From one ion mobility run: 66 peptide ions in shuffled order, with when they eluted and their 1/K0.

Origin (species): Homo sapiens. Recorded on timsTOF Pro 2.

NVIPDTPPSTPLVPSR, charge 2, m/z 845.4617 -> 1/K0 1.106, RT 70.5 min
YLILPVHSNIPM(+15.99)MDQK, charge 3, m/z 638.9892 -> 1/K0 0.889, RT 71.8 min
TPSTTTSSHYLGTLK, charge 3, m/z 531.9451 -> 1/K0 0.882, RT 43.3 min
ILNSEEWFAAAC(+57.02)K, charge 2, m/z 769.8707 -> 1/K0 1.063, RT 73.0 min
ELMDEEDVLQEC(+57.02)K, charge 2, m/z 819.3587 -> 1/K0 1.088, RT 63.9 min
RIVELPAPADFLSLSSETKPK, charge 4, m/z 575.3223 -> 1/K0 0.925, RT 81.5 min
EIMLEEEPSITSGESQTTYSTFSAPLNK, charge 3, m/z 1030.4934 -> 1/K0 1.146, RT 83.3 min
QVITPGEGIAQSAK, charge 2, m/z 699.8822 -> 1/K0 1.020, RT 49.4 min
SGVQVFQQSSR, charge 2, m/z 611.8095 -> 1/K0 0.930, RT 41.9 min
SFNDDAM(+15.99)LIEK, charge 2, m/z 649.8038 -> 1/K0 0.978, RT 56.0 min
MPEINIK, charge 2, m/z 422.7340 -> 1/K0 0.807, RT 53.6 min
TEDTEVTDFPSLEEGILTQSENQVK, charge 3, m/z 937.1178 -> 1/K0 1.119, RT 90.2 min
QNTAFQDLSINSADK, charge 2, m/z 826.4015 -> 1/K0 1.081, RT 60.5 min
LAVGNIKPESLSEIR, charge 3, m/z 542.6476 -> 1/K0 0.889, RT 64.1 min
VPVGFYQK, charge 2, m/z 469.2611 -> 1/K0 0.862, RT 46.2 min
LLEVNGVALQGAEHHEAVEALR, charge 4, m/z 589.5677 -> 1/K0 0.955, RT 65.4 min
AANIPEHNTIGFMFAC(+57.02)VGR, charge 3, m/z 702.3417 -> 1/K0 1.010, RT 77.1 min
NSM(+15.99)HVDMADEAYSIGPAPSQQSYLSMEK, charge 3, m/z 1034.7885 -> 1/K0 1.058, RT 68.3 min
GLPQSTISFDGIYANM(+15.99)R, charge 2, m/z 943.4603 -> 1/K0 1.148, RT 75.4 min
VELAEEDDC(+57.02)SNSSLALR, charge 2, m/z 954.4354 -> 1/K0 1.150, RT 60.1 min
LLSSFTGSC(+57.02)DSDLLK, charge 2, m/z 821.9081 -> 1/K0 1.106, RT 72.7 min
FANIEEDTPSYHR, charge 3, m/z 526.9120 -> 1/K0 0.846, RT 48.6 min
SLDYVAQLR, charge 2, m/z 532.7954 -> 1/K0 0.919, RT 59.4 min
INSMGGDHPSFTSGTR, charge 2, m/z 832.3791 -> 1/K0 1.076, RT 39.7 min
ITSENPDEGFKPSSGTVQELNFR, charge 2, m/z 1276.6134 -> 1/K0 1.312, RT 64.8 min
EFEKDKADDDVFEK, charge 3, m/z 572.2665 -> 1/K0 0.889, RT 39.9 min
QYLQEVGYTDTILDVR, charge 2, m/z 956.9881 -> 1/K0 1.174, RT 81.6 min
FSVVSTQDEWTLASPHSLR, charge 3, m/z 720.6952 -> 1/K0 1.008, RT 74.4 min
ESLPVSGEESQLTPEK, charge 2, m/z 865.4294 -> 1/K0 1.118, RT 57.6 min
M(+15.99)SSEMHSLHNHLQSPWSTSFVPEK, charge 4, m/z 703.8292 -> 1/K0 0.937, RT 57.6 min
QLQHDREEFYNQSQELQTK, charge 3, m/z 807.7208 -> 1/K0 0.967, RT 43.1 min
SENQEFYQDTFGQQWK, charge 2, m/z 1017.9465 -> 1/K0 1.169, RT 70.1 min
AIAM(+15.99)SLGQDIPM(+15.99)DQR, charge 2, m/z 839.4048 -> 1/K0 1.092, RT 56.4 min
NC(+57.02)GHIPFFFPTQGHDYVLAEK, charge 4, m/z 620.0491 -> 1/K0 0.945, RT 77.1 min
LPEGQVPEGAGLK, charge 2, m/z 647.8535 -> 1/K0 0.994, RT 51.8 min
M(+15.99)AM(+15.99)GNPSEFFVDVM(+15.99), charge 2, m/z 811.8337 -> 1/K0 1.050, RT 81.6 min
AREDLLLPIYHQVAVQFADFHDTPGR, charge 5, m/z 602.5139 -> 1/K0 0.896, RT 89.1 min
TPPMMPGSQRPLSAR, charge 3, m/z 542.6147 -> 1/K0 0.891, RT 46.6 min
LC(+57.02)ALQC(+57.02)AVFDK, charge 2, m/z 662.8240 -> 1/K0 0.989, RT 63.3 min
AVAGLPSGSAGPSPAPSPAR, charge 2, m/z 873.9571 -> 1/K0 1.096, RT 53.2 min
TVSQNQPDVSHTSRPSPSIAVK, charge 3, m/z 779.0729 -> 1/K0 0.975, RT 40.8 min
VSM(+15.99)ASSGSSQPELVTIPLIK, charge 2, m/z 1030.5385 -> 1/K0 1.212, RT 81.7 min
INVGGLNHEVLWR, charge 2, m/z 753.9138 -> 1/K0 1.087, RT 66.0 min
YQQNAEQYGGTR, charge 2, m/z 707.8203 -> 1/K0 0.979, RT 30.0 min
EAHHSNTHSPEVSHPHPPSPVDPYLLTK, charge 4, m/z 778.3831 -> 1/K0 0.999, RT 50.0 min
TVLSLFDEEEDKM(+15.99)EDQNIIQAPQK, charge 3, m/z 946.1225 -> 1/K0 1.027, RT 78.0 min
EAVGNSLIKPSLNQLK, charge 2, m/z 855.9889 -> 1/K0 1.157, RT 61.1 min
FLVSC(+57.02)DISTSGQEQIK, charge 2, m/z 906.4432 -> 1/K0 1.139, RT 63.8 min
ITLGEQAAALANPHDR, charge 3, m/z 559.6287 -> 1/K0 0.917, RT 58.1 min
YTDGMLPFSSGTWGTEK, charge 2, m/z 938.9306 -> 1/K0 1.153, RT 79.7 min
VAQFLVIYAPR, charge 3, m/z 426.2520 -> 1/K0 0.819, RT 78.3 min
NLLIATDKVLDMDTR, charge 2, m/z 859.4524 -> 1/K0 1.105, RT 79.2 min
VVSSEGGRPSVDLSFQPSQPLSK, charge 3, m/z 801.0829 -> 1/K0 0.979, RT 64.1 min
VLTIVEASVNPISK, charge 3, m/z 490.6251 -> 1/K0 0.865, RT 72.5 min
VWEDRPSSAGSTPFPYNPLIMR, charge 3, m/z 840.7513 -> 1/K0 0.963, RT 81.7 min
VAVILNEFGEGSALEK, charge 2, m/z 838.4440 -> 1/K0 1.102, RT 77.5 min
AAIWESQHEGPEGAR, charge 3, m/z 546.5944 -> 1/K0 0.830, RT 41.8 min
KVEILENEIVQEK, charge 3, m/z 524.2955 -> 1/K0 0.842, RT 57.1 min
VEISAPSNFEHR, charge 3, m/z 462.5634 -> 1/K0 0.827, RT 48.3 min
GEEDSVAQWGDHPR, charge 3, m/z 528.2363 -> 1/K0 0.844, RT 42.5 min
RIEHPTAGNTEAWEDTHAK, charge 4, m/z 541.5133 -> 1/K0 0.911, RT 33.0 min
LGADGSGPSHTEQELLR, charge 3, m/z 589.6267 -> 1/K0 0.858, RT 50.0 min
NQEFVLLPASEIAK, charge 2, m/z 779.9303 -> 1/K0 1.070, RT 79.3 min
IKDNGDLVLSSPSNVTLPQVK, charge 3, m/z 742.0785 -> 1/K0 0.978, RT 71.5 min
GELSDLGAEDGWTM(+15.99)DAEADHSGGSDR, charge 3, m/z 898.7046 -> 1/K0 1.003, RT 62.6 min
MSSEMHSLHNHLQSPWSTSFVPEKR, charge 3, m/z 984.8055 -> 1/K0 1.123, RT 58.0 min